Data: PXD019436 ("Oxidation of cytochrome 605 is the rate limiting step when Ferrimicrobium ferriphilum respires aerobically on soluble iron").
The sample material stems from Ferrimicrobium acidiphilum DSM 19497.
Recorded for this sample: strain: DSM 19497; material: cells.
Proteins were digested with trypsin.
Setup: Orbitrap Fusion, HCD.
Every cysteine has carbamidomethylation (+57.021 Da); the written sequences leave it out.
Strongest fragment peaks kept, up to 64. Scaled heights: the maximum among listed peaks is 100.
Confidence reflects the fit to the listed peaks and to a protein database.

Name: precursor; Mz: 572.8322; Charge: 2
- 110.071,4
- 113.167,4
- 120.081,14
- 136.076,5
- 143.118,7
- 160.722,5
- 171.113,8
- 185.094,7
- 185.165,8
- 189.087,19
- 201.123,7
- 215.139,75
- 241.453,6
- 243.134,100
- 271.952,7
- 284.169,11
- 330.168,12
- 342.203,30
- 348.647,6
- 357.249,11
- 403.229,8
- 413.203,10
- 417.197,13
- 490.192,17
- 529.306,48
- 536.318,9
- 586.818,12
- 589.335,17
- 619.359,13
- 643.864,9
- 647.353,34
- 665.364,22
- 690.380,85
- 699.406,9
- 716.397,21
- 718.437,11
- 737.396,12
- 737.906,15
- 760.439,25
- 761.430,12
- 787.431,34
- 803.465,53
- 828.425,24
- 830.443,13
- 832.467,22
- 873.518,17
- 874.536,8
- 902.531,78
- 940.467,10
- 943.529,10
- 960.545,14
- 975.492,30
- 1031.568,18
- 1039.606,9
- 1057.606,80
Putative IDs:
#1 LEVITSVLDR [very strong]
Molecular formula: C50H89N13O17 | Calculated mass: 1143.6499 Da | Share of listed intensity explained: 40% | Bonds covered: 6 of 9 | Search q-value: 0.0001 | Taxon: Ferrimicrobium acidiphilum | Residues the ladder does not order: S6-V7, L8-R10
Fragment assignments: 403.229: y3, 589.335: y5, 690.380: y6, 803.465: y7, 902.531: y8, 1031.568: y9, 243.134: b2, 342.203: b3, 215.139: a2
Probably mixed in: IQSTLDPSLISLYHK, 3+, precursor 572.32. Ions: 284.169: y2, 647.353: y5, 760.439: y6, 873.518: y7, 960.545: y8, 1057.606: y9